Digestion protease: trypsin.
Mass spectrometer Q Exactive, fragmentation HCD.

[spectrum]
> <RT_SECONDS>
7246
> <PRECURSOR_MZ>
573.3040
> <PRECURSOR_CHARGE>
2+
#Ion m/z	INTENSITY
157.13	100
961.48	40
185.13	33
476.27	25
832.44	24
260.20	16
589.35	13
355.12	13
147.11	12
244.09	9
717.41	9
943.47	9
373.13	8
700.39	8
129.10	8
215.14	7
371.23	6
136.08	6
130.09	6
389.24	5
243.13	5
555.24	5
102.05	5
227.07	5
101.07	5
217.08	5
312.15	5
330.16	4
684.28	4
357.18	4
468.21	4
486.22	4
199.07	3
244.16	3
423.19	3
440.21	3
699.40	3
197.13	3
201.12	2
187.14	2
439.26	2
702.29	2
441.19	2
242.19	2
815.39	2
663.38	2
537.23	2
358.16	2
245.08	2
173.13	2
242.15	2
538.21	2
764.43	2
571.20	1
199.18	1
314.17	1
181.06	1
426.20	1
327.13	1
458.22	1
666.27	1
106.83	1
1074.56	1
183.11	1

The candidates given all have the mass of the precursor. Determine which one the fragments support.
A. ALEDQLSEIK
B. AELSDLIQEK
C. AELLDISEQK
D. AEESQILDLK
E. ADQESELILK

Answer: A, ALEDQLSEIK.

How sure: 99%
What each peak is:
101.07 → Q immonium
102.05 → E immonium
129.10 → y1-H2O
130.09 → y1-NH3
147.11 → y1
157.13 → a2
173.13 → int(LS-CO)
183.11 → int(LS-H2O)
185.13 → b2
199.07 → int(SE-H2O)
201.12 → int(LS)
215.14 → int(LE-CO)
217.08 → int(SE)
227.07 → int(ED-H2O)
242.15 → int(QL)
242.19 → y2-H2O
243.13 → int(LE)
244.09 → int(DQ)
245.08 → int(ED)
260.20 → y2
312.15 → int(LSE-H2O)
314.17 → b3
330.16 → int(LSE)
355.12 → int(EDQ-H2O)
357.18 → int(DQL)
358.16 → int(LED)
371.23 → y3-H2O
373.13 → int(EDQ)
389.24 → y3
458.22 → int(QLSE)
476.27 → y4
486.22 → int(LEDQ)
589.35 → y5
699.40 → y6-H2O
700.39 → y6-NH3
717.41 → y6
832.44 → y7
943.47 → y8-H2O
961.48 → y8
1074.56 → y9